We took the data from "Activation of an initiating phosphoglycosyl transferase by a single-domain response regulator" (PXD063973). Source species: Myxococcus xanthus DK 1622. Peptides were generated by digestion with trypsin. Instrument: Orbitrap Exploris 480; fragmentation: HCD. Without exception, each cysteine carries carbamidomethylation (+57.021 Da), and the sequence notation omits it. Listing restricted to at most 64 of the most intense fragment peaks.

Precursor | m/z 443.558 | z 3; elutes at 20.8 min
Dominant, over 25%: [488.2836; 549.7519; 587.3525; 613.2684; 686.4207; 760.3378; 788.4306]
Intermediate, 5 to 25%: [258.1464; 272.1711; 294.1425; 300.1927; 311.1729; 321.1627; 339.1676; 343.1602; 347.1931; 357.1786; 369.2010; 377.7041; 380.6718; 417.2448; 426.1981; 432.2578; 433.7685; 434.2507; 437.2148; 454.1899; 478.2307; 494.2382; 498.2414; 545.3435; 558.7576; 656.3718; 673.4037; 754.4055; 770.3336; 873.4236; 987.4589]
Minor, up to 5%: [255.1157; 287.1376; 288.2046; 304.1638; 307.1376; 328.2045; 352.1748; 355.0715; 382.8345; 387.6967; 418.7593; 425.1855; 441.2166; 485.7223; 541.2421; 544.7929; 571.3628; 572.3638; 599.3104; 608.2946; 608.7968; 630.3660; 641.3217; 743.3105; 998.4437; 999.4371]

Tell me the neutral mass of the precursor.
1327.652 Da, obtained as 3 × (m/z − 1.00728).

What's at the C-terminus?
R = arginine.

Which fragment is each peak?
y3 = 369.2010, y4 = 498.2414, y5 = 613.2684, y5(2+) = 307.1376, y6 = 760.3378, y6(2+) = 380.6718, y7 = 873.4236, y7(2+) = 437.2148, y8 = 987.4589, y8(2+) = 494.2382, y9(2+) = 558.7576, y10(2+) = 608.2946, y3-NH3 = 352.1748, y6-NH3 = 743.3105, y8-NH3(2+) = 485.7223, y9-H2O(2+) = 549.7519, internal-ENI-H2O = 339.1676, internal-VEN = 343.1602, internal-ENI = 357.1786, y10(2+) isotope = 608.7968

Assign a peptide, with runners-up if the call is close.
LVENIFDEHGR - near certain, 99%

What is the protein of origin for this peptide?
Iron-containing redox enzyme family protein (MXAN_5957, Q1CZS9), residues 78 to 88.